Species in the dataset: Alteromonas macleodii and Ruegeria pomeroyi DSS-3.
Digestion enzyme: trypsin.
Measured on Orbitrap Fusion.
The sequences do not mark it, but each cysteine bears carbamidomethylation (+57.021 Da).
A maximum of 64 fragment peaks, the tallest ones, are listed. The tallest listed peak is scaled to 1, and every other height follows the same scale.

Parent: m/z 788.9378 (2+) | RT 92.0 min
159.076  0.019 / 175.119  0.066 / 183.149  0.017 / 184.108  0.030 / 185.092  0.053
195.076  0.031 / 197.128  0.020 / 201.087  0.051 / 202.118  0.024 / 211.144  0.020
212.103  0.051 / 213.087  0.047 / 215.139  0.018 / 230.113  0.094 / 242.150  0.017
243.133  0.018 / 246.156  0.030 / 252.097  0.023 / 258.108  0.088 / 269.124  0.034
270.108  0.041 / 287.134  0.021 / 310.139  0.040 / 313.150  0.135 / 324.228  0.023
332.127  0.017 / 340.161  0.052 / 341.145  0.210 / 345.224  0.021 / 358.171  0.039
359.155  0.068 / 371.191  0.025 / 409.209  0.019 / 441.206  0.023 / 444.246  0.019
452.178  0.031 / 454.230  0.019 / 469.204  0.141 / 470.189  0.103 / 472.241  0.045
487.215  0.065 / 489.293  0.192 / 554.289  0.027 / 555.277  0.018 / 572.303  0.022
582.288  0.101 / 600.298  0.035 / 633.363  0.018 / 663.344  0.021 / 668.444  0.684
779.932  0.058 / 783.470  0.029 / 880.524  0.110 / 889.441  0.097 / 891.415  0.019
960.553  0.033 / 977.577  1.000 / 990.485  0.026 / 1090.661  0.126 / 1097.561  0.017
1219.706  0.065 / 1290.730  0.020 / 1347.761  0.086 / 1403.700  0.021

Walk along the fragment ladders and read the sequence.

With m/z 788.9378 and charge 2+, the precursor has a neutral mass of 1575.861 Da.

y series, read from the C-terminus, beginning at water plus a proton (19.018):
y1 175.119: +156.101 = R
y2 246.156: +71.037 = A
y3 345.224: +99.068 = V
y(n) 668.444: +323.220 = a gap (residues unknown)
y(n) 783.470: +115.026 = D
y(n) 880.524: +97.054 = P
y(n) 977.577: +97.053 = P
y(n) 1090.661: +113.084 = L/I
y(n) 1219.706: +129.045 = E
y(n) 1290.730: +71.024 = A
y(n) 1347.761: +57.031 = G
What remains between the final y ion and the whole peptide (MH+)? 229.11 = a gap that could be Q + T

Start at 1.007 (a proton) and follow the b series from the N-terminus:
b2 230.113: +229.106 = a gap that could be Q + T
b3 287.134: +57.021 = G
b4 358.171: +71.037 = A
b5 487.215: +129.044 = E
b6 600.298: +113.083 = L/I

What the steps support is <gap 229.106>GAELPPD<gap 323.220>VAR; they leave the rest open. Any L could be I.

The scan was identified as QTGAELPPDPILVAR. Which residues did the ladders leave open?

QT accounts for the 229.106 gap (calc. 229.106).
PIL accounts for the 323.220 gap (calc. 323.221).
The peptide's calculated mass is 1575.862 Da.

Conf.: 99%
Matched peaks: y9 at 977.577; y6 at 668.444; b4-17 at 341.145; y9^2 at 489.293; b5-18 at 469.204; y10 at 1090.661; y8 at 880.524; b5-17 at 470.189; b6-18 at 582.288; b2 at 230.113; internal GAE at 258.108; y13 at 1347.761; internal TGAE at 359.155; y1 at 175.119; b5 at 487.215; y11 at 1219.706; prec-18^2 at 779.932; b4-18 at 340.161; b2-18 at 212.103; internal AE at 201.087; b2-17 at 213.087; b3-17 at 270.108; internal PPD at 310.139; b4 at 358.171; b6 at 600.298; b3-18 at 269.124; y9-17 at 960.553; y2 at 246.156; y7 at 783.470; internal GAEL at 371.191; a2 at 202.118; internal PIL at 324.228; a6 at 572.303; b3 at 287.134; y3 at 345.224; internal LP at 211.144; y12 at 1290.730; b9-18 at 891.415; internal TG at 159.076; internal PPDPIL at 633.363; internal EL at 243.133; internal EL-28 at 215.139; internal LP-28 at 183.149